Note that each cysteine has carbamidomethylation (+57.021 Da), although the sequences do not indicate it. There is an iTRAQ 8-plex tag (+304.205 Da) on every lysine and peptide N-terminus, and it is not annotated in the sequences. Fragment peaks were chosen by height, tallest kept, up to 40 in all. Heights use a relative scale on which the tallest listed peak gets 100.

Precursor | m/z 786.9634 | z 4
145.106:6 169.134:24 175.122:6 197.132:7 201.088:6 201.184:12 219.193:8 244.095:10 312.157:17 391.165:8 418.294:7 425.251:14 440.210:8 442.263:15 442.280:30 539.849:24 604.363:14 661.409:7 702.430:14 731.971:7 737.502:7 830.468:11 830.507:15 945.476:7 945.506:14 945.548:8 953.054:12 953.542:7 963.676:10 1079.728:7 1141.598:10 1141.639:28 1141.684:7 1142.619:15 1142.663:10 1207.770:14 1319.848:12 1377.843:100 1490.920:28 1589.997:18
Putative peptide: KLLDELGIVAEDVPVDQFLPLGR - 0.99
PTMs: only the fixed ones
Elemental formula: C130[13C]14H238N34[15N]2O41
Calculated monoisotopic mass: 3143.8056 Da
Precursor error: +6.0 ppm
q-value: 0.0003
Neutral mass: 3143.824 Da
Stretches of unproven order: L6-G7, A10-D12, P14-V15, F18-L19, P20-G22
Annotation: 1377.843: b7; 442.280: y4; 1141.639: y10; 1490.920: b8; 539.849: b4(2+); 1589.997: b9; 425.251: y4-17; 945.506: y8; 702.430: y6; 1207.770: b5; 604.363: b5(2+); 953.054: b12(2+); 830.468: y7; 963.676: b3; 440.210: int. PVDQ; 737.502: b1; 175.122: y1

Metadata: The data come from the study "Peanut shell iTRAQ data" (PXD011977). Organism: Arachis hypogaea. Conditions of this sample: run type: fraction series; material: shell; extract: high-pH reversed-phase peptide fraction; itraq channels: mixed treatment conditions. The peptides result from digestion with trypsin. Instrument: TripleTOF 5600.